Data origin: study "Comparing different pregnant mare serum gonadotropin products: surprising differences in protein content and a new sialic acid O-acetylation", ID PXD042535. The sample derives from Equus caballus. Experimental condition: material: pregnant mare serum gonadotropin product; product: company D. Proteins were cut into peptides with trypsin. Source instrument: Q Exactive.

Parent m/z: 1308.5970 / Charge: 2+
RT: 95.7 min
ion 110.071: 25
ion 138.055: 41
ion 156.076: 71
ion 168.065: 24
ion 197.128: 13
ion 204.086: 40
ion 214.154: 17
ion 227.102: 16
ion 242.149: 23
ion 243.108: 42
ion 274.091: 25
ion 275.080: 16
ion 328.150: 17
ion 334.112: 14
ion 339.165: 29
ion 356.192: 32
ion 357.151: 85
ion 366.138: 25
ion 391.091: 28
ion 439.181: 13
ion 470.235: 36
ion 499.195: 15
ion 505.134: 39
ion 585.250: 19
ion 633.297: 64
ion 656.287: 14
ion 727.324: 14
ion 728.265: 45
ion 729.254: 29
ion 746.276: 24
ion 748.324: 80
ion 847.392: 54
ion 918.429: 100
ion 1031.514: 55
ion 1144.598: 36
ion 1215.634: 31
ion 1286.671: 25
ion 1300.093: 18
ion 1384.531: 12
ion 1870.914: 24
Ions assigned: 156.08 [y1], 243.11 [y2], 357.15 [y3], 470.24 [y4], 633.30 [y5], 748.32 [y6], 847.39 [y7], 918.43 [y8], 1031.51 [y9], 1144.60 [y10], 1215.63 [y11], 1286.67 [y12], 1870.91 [y17], 242.15 [b2], 356.19 [b3], 746.28 [b6], 339.17 [b3-NH3], 499.20 [b4-NH3], 728.27 [b6-H2O], 729.25 [b6-NH3], 1384.53 [b12-NH3], 214.15 [a2], 1300.09 [p-NH3²⁺], 227.10 [int PE], 275.08 [int NC[Carbamidomethyl]], 328.15 [int PET], 391.09 [int C[Carbamidomethyl]DD], 505.13 [int NC[Carbamidomethyl]DD], 585.25 [int PETEQ], 656.29 [int PETEQA], 110.07 [immonium H]
Call: QLNC[Carbamidomethyl]DDPETEQAALLAVDYINSH (0.99)
Molecular formula: C110H170N30O42S
Theoretical neutral mass: 2615.1810 Da
Mass error: -0.6 ppm
Intensity explained: 84%
Bonds covered: 15 of 22
From protein: Alpha-2-HS-glycoprotein (AHSG, A0A5F5Q0V8)
Position in protein: 29-51
Protein's organism: Equus caballus
Peptide ends: one end was not made by the enzyme
Order not shown by the fragments: Q1-L2, C4-D6, P7-Q11